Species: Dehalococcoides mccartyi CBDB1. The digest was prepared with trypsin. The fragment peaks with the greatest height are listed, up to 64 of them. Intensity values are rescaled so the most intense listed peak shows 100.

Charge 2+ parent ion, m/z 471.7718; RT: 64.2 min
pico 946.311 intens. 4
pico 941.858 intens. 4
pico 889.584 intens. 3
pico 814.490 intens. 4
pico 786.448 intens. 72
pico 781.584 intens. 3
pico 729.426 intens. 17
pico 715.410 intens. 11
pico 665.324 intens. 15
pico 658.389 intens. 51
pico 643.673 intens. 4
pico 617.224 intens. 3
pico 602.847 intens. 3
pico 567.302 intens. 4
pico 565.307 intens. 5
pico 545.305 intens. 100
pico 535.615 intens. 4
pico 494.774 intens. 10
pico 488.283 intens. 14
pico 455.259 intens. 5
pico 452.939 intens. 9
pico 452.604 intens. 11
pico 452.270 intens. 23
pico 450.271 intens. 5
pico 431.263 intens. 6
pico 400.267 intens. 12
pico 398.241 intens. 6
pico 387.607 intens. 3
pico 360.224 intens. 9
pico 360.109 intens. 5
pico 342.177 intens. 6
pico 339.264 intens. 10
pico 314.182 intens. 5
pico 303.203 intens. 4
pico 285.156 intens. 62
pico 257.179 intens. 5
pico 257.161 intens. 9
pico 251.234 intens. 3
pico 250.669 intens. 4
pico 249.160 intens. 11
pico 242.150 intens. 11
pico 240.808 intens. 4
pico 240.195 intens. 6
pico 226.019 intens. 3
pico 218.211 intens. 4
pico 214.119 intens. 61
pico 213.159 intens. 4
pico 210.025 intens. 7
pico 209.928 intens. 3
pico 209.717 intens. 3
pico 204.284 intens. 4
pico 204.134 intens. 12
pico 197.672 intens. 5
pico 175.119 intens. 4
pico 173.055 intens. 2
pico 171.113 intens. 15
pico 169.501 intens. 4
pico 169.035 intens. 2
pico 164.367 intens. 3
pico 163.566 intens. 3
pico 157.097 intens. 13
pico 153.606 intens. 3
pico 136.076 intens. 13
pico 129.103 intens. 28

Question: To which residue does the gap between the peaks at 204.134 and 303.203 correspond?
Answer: Gap: 99.069 | Match: valine (V) | Residue mass: 99.068

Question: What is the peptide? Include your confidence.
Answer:
  (+43.01)-IGALGGAGVGK (85%)

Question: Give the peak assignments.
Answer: 129.103 -> a1, 157.097 -> b1, 171.113 -> int(LG), 204.134 -> y2, 214.119 -> b2, 242.150 -> int(GAL), 257.161 -> a3, 285.156 -> b3, 303.203 -> y3, 360.224 -> y4, 398.241 -> b4, 431.263 -> y5, 455.259 -> b5, 488.283 -> y6, 545.305 -> y7, 565.307 -> b7-H2O, 658.389 -> y8, 729.426 -> y9, 786.448 -> y10

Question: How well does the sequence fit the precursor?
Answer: Calc. m/z 471.7720, error -0.4 ppm.

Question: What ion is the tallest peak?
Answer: Peak at m/z 545.305, assigned y7: the last 7 residues (GGAGVGK), charge 1+.